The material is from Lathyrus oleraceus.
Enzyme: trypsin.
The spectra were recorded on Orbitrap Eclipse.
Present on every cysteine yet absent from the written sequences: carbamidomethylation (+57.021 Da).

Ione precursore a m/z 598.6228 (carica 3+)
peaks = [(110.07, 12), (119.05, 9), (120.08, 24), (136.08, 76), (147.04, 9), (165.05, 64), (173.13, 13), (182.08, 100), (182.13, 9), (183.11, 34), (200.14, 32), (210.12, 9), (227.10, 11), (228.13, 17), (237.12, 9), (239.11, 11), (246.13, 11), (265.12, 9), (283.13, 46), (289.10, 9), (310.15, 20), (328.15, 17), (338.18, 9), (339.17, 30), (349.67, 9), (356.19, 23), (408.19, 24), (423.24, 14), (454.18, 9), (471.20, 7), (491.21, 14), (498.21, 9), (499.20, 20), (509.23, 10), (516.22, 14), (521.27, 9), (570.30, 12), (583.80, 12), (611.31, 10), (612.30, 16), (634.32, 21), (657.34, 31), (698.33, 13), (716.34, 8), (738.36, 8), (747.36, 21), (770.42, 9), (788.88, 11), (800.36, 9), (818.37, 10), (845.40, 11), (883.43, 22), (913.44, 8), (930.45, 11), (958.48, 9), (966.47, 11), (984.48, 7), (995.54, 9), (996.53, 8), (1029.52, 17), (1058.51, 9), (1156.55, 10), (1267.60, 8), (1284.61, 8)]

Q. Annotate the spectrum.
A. y(1) +Y (182.08), y(2) +T (283.13), y(4) +PE (509.23), y(7) +AHT (818.37), b(2) +QV (228.13), b(3) +Q (356.19), b(4) +C (516.22), b(6) +IS (716.34), y(2)-H2O (265.12), y(4)-H2O (491.21), y(7)-H2O (800.36), y(8)-H2O (913.44), b(2)-H2O (210.12), b(3)-H2O (338.18), b(3)-NH3 (339.17), b(4)-H2O (498.21), b(4)-NH3 (499.20), b(6)-H2O (698.33), b(7)-H2O (845.40), b(8)-H2O (958.48), b(9)-H2O (1029.52), b(10)-H2O++ (583.80), b(11)-H2O++ (634.32), b(13)-H2O++ (747.36), a(2) (200.14), int PE (227.10), int HT (239.11), int QC (289.10), int TPE (328.15), int IAHT (423.24), imm. H (110.07), imm. F (120.08), imm. Y (136.08)

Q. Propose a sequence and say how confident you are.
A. QVQCISFIAHTPETY [99%]